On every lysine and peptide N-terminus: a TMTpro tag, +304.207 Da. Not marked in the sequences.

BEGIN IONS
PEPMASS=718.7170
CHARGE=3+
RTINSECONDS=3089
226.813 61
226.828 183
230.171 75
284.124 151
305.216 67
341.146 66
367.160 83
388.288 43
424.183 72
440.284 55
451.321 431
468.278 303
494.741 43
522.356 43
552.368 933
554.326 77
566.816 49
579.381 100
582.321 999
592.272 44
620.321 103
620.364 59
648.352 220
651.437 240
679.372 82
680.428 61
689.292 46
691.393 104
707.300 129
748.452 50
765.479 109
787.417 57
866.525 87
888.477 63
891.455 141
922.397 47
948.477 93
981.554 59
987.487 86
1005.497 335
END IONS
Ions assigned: 451.321 (y1), 552.368 (y2), 651.437 (y3), 765.479 (y4), 866.525 (y5), 981.554 (y6), 468.278 (b1), 582.321 (b2), 679.372 (b3), 891.455 (b5), 948.477 (b6), 1005.497 (b7), 748.452 (y4-NH3), 566.816 (y8-NH3 2+), 987.487 (b7-H2O), 440.284 (a1), 554.326 (a2), 284.124 (internal-PAD), 341.146 (internal-GPAD), 367.160 (internal-PPN(deam)G), 424.183 (internal-NPPN(deam)), 305.216 (intact tag)
Shortlist:
1. YNPPN(deam)GGPADTNVTK: secure
Modifications: deamidation on N5 | Formula: C82[13C]14H150N20[15N]4O31 | Mass error: +1.9 ppm | Intensity explained: 76% | Bonds covered: 12 of 14 | Precursor neutral mass: 2153.129 Da | Residues the ladder does not order: P4-N5, P8-A9

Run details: Proteolysis was carried out with trypsin. Instrument of acquisition: Orbitrap Fusion Lumos.